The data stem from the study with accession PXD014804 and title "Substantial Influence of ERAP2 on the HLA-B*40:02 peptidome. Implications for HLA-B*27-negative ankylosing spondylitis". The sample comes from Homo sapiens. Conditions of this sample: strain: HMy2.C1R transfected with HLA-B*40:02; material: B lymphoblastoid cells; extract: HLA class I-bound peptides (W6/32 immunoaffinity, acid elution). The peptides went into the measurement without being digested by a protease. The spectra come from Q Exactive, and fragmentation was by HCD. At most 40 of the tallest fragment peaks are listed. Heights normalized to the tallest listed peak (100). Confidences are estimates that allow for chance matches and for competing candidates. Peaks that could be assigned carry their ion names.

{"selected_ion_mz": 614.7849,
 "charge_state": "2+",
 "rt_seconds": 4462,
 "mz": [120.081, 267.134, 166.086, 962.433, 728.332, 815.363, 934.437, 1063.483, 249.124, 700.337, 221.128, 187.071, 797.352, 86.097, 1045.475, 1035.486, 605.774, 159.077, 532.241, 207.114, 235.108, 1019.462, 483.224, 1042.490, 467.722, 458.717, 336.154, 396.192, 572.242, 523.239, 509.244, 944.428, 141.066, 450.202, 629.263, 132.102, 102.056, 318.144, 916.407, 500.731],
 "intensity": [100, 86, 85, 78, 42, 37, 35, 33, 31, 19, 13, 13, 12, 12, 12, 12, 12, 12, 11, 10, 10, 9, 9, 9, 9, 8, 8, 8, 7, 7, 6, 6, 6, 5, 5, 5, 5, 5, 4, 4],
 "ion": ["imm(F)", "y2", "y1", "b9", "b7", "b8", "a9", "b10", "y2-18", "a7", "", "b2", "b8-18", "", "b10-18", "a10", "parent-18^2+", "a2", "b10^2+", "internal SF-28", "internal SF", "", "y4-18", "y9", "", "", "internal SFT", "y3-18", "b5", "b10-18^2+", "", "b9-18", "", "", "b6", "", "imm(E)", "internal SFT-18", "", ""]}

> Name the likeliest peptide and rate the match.
GENDRGVSFTF (99%)